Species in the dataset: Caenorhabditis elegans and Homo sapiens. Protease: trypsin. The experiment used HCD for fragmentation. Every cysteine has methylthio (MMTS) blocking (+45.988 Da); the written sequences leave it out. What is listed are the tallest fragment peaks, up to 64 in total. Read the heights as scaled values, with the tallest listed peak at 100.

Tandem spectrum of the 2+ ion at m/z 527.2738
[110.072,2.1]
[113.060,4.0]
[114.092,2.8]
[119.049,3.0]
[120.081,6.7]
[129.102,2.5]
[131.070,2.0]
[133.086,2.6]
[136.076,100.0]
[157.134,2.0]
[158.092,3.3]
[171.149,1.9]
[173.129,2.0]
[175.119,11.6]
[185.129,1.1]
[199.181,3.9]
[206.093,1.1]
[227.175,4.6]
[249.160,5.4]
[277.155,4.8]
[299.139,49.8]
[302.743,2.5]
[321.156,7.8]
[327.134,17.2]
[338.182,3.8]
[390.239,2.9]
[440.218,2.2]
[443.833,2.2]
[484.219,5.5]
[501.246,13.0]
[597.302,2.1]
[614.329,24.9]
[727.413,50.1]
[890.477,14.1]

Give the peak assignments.
y1 at 175.119, y2 at 338.182, y3 at 501.246, y4 at 614.329, y5 at 727.413, y6 at 890.477, b2 at 327.134, b3 at 440.218, y1-NH3 at 158.092, y2-NH3 at 321.156, y3-NH3 at 484.219, y4-NH3 at 597.302, a2 at 299.139, LL-CO internal at 199.181, LL internal at 227.175, YL-CO internal at 249.160, YL internal at 277.155, YLL internal at 390.239, immonium Y at 136.076

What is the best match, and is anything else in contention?
YYLLYYR, 99%

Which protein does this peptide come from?
Protein-L-isoaspartate O-methyltransferase domain-containing protein 2 (PCMTD2, Q9NV79, Homo sapiens), residues 353 to 359.

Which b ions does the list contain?
b2 and b3.